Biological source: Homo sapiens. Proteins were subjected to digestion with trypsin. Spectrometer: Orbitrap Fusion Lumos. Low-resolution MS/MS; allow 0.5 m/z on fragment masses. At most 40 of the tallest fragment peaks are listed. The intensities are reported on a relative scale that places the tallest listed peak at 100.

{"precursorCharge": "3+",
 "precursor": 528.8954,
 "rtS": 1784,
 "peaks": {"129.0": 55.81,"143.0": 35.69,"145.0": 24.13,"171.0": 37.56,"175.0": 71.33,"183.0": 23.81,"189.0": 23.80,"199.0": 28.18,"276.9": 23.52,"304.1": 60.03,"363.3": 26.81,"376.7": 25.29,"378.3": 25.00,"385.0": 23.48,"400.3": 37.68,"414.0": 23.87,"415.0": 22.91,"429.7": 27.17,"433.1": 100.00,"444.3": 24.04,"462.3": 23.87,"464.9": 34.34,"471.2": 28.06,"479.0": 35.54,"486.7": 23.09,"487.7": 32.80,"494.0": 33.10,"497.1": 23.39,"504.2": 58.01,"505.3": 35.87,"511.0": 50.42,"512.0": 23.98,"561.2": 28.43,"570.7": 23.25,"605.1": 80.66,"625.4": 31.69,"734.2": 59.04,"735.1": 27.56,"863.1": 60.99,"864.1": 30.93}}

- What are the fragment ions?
  y_1 (175.0), a_2 (189.0), b_2-H2O (199.0), y_2 (304.1), y_3 (433.1), y_4 (504.2), y_9-NH3 2+ or y_9-H2O 2+ (561.2), y_5 (605.1), y_6 (734.2), y_6 iso1 (735.1)

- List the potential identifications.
  ESTEM(+15.99)KEETAEER (prob. 0.99)

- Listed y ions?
  y1, y2, y3, y4, y5 and y6.

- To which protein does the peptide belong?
  E3 ubiquitin-protein ligase RNF123 (RNF123, Q5XPI4), residues 468 to 480.